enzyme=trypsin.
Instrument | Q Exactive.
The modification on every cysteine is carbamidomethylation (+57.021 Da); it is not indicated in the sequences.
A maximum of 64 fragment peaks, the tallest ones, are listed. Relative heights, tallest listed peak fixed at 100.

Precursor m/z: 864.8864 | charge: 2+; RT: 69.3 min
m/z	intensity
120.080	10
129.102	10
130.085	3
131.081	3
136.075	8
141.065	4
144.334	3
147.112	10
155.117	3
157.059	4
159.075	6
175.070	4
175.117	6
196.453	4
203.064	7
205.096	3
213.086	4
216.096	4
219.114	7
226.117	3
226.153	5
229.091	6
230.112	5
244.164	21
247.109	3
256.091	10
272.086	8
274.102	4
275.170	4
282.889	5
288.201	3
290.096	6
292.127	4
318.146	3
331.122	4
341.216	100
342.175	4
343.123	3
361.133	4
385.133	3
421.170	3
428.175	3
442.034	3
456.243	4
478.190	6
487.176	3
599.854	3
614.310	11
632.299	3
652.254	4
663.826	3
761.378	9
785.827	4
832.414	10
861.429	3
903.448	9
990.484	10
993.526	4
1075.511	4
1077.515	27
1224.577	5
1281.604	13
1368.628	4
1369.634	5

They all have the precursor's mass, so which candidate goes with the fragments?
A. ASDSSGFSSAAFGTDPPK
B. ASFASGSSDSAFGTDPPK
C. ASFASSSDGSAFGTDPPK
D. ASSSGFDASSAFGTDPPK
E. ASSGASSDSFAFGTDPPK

Selected: A, ASDSSGFSSAAFGTDPPK. Count the b and y ions that match: 17 for A, 8 for B, 8 for C, 10 for D and 8 for E.

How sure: very strong
Ions assigned:
imm(F)	120.080
y1-H2O+	129.102
y1-NH3+	130.085
a2+	131.081
b2-H2O+	141.065
y1+	147.112
int. SS-H2O	157.059
b2+	159.075
int. SS	175.070
int. SD	203.064
int. GF	205.096
int. DP	213.086
int. AF	219.114
y2-H2O+	226.153
int. SAA	230.112
y2+	244.164
b3-H2O+	256.091
int. SDS-H2O	272.086
b3+	274.102
int. SDS	290.096
int. SGF	292.127
y3+	341.216
b4-H2O+	343.123
b4+	361.133
int. FGTD	421.170
y4+	456.243
b6-H2O+	487.176
y6+	614.310
y13-H2O++	632.299
b7+	652.254
y7+	761.378
y8+	832.414
y9+	903.448
y10+	990.484
y11+	1077.515
y12+	1224.577
y13+	1281.604
y14+	1368.628
y14+ M+1	1369.634